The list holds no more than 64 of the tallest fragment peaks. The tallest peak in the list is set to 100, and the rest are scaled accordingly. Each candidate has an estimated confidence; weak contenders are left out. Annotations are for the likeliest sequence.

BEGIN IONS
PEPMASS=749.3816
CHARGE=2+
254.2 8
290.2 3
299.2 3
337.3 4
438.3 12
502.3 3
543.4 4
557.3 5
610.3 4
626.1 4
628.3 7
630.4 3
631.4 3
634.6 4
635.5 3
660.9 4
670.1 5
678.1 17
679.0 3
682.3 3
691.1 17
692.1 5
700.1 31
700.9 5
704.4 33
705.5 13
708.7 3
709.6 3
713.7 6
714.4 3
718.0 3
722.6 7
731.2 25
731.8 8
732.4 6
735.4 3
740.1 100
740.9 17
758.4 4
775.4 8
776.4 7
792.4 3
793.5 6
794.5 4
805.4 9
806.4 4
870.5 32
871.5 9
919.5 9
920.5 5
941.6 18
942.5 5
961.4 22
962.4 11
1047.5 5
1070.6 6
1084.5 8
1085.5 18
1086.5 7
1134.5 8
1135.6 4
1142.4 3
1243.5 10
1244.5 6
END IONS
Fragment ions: 502.3 y4; 870.5 y8; 941.6 y9; 1070.6 y10; 557.3 b5; 628.3 b6; 610.3 b6-18; 740.1 parent-18^2; 871.5 y8 M+1; 942.5 y9 M+1
Rank 1: SPDQEAPTGLVVER
Est. probability: 90%
Runners-up: none
Molecular formula: C63H104N18O24
Monoisotopic mass: 1496.7471 Da
Explained intensity: 31%
Bonds covered: 4 of 13
Neutral mass: 1496.749 Da
Residues whose order the peaks leave open: S1-Q4, P7-L10, V11-R14

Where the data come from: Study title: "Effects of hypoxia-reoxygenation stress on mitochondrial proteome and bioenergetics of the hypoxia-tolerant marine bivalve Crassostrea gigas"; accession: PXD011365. The sample material stems from Magallana gigas. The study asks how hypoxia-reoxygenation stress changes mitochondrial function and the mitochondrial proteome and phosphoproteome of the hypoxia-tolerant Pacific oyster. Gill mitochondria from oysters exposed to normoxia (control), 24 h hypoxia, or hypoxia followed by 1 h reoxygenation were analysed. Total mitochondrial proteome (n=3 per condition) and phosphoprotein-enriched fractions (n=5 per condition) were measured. Conditions of this sample: material: gill mitochondria; extract: phosphoprotein-enriched mitochondrial proteins. Digested with trypsin. Low-resolution MS/MS; allow 0.5 m/z on fragment masses.